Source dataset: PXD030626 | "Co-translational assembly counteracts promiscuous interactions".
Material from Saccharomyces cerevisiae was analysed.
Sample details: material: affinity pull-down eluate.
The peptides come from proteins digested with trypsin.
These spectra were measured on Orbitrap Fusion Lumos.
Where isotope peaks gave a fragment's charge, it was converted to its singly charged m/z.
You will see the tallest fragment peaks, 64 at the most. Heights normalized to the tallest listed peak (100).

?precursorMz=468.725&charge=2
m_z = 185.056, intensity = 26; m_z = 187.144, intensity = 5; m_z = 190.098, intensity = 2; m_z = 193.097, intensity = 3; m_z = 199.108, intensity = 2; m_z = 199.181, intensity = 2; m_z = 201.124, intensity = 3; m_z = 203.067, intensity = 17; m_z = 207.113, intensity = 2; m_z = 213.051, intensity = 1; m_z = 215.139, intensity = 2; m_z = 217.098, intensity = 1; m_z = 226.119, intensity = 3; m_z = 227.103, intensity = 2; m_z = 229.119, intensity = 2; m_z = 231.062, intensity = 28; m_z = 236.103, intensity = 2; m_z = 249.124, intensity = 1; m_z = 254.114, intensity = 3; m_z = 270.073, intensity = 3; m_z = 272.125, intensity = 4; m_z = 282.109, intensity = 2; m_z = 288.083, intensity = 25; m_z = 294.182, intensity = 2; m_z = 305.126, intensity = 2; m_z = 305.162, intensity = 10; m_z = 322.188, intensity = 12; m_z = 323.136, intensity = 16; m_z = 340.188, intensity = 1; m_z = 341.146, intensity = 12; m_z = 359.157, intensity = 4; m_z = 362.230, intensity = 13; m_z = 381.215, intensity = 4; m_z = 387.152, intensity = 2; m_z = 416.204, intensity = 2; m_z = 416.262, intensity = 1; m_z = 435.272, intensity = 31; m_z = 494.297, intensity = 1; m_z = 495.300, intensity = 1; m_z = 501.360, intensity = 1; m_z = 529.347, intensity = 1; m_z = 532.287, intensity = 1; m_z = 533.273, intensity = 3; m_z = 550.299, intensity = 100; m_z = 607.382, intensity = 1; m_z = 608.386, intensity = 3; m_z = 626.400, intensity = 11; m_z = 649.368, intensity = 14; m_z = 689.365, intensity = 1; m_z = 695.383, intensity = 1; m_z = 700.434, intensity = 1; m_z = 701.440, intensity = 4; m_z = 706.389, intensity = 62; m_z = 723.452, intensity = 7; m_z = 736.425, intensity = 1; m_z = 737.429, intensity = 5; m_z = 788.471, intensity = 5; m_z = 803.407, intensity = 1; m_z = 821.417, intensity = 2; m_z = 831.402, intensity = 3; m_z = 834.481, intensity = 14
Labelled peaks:
y2: 322.188
y3: 435.272
y4: 550.299
y5: 649.368
y6: 706.389
y7: 821.417
b2: 231.062
b3: 288.083
b4: 387.152
y2-NH3: 305.162
y4-H2O: 532.287
y4-NH3: 533.273
y6-NH3: 689.365
y7-H2O: 803.407
b2-H2O: 213.051
b3-H2O: 270.073
a2: 203.067
a4: 359.157
int(DI-CO): 201.124
int(DI): 229.119
int(N[+0.9840]GV): 272.125
Call: DN[+0.9840]GVDIFR
Confidence: 98%
Modified residues: deamidation on N2
Chemical formula: C40H61N11O15
Calculated mass: 935.4349 Da
Intensity explained: 66%
Bonds covered: 6 of 7
Measured neutral mass: 935.435 Da
Order not fixed by the main ion series: F7-R8